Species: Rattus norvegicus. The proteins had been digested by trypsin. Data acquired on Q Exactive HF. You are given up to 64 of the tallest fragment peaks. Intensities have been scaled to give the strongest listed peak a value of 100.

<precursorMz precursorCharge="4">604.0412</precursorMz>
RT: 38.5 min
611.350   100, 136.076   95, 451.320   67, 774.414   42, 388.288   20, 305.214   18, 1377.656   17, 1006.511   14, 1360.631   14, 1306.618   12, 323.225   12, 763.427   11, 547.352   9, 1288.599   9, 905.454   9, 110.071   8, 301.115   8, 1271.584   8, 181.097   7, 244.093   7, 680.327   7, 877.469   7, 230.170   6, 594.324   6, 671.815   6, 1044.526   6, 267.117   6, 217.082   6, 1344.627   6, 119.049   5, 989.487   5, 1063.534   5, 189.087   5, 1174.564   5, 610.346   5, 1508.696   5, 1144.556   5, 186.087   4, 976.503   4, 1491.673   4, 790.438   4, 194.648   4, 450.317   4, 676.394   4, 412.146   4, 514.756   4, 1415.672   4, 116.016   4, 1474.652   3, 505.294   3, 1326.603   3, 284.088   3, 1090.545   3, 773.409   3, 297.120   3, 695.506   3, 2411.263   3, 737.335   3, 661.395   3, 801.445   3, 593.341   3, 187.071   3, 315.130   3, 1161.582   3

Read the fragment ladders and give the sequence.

Neutral mass 2412.136 Da (precursor m/z 604.0412, 4+).

From the C-terminus, the y series, with water plus one proton (19.018) as its origin:
y1 451.320: +432.302 = K(+304.21)
y2 611.350: +160.030 = C(+57.02)
y3 774.414: +163.064 = Y
y4 905.454: +131.040 = M
Subtracting the last y ion from MH+: 1507.69 = a gap, not read here

b series from the N-terminal end, starting value H+ (1.007):
b2 217.082: +216.075 = possibly D + T, or E + S (order not shown)
b4 763.427: +546.345 = possibly K(+304.21) + N (order not shown)
b5 877.469: +114.042 = N
b6 1006.511: +129.042 = E
b7 1063.534: +57.023 = G
b9 1306.618: +243.084 = possibly D + Q, or E + N, or G + W (order not shown)
b10 1377.656: +71.038 = A
b11 1508.696: +131.040 = M

Partial sequence: {216.075}{546.345}NEG{243.084}AMMYC[+57.0215]K[+304.2071].

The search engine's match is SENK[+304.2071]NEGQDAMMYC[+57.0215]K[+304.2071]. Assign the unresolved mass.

216.075 Da is SE, whose residues add up to 216.075.
546.345 Da is NK[+304.2071], whose residues add up to 546.345.
243.084 Da is QD, whose residues add up to 243.086.
Total: 2412.137 Da calculated, 2412.136 Da from the precursor.

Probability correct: 0.99
Peak labels:
- immonium Y, 136.076
- internal-GQ, 186.087
- internal-EG, 187.071
- a2, 189.087
- b2, 217.082
- internal-EN, 244.093
- internal-EGQ-H2O, 297.120
- internal-NEG, 301.115
- intact tag, 305.214
- internal-EGQ, 315.130
- y1, 451.320
- internal-NK[+304.2071], 547.352
- y2-H2O, 593.341
- y2-NH3, 594.324
- y2, 611.350
- internal-NK[+304.2071]N, 661.395
- internal-ENK[+304.2071], 676.394
- b10-H2O(2+), 680.327
- b4, 763.427
- y3, 774.414
- internal-ENK[+304.2071]N, 790.438
- b5, 877.469
- y4, 905.454
- b6-NH3, 989.487
- b6, 1006.511
- b7, 1063.534
- b8-NH3, 1174.564
- b9-H2O, 1288.599
- b9, 1306.618
- b10-NH3, 1360.631
- b10, 1377.656
- b11-NH3, 1491.673
- b11, 1508.696